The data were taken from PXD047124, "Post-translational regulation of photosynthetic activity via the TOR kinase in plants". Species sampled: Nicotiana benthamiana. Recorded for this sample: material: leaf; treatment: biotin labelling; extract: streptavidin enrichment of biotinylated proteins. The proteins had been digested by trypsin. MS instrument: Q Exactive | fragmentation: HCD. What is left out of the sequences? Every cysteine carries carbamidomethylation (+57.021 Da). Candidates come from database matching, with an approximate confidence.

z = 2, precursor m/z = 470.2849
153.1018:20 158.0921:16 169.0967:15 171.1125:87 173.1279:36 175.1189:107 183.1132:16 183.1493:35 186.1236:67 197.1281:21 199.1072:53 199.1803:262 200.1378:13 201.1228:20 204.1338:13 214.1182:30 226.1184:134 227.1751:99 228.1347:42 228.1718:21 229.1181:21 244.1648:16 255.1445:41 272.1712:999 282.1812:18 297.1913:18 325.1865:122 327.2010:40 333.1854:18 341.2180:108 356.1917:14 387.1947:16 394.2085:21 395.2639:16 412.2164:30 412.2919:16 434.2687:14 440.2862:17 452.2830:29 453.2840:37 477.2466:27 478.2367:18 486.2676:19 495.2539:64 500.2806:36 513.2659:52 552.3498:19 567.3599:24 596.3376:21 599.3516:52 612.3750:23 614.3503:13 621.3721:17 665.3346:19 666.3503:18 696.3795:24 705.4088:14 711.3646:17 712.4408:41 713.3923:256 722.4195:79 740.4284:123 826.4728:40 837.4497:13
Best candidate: LLNVIDPR
P(correct): 99%
Alternative assignments: none found
Explained intensity: 61%; Backbone bonds with an ion: 7 of 7; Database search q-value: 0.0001; Order not fixed by the main ion series: none
Explained peaks:
153.1018 20 n/a
158.0921 16 y1-NH3
169.0967 15 n/a
171.1125 87 n/a
173.1279 36 n/a
175.1189 107 y1
183.1132 16 n/a
183.1493 35 n/a
186.1236 67 internal NV-CO
197.1281 21 n/a
199.1072 53 n/a
199.1803 262 a2
200.1378 13 internal LN-CO
201.1228 20 internal ID-CO
204.1338 13 n/a
214.1182 30 internal NV
226.1184 134 n/a
227.1751 99 b2
228.1347 42 internal LN
228.1718 21 n/a
229.1181 21 internal ID
244.1648 16 n/a
255.1445 41 y2-NH3
272.1712 999 y2
282.1812 18 n/a
297.1913 18 n/a
325.1865 122 n/a
327.2010 40 internal LNV
333.1854 18 n/a
341.2180 108 b3
356.1917 14 n/a
387.1947 16 y3
394.2085 21 n/a
395.2639 16 n/a
412.2164 30 n/a
412.2919 16 a4
434.2687 14 n/a
440.2862 17 b4
452.2830 29 n/a
453.2840 37 n/a
477.2466 27 n/a
478.2367 18 n/a
486.2676 19 n/a
495.2539 64 n/a
500.2806 36 y4
513.2659 52 n/a
552.3498 19 n/a
567.3599 24 n/a
596.3376 21 n/a
599.3516 52 y5
612.3750 23 n/a
614.3503 13 n/a
621.3721 17 n/a
665.3346 19 n/a
666.3503 18 n/a
696.3795 24 n/a
705.4088 14 n/a
711.3646 17 n/a
712.4408 41 n/a
713.3923 256 y6
722.4195 79 n/a
740.4284 123 n/a
826.4728 40 y7
837.4497 13 n/a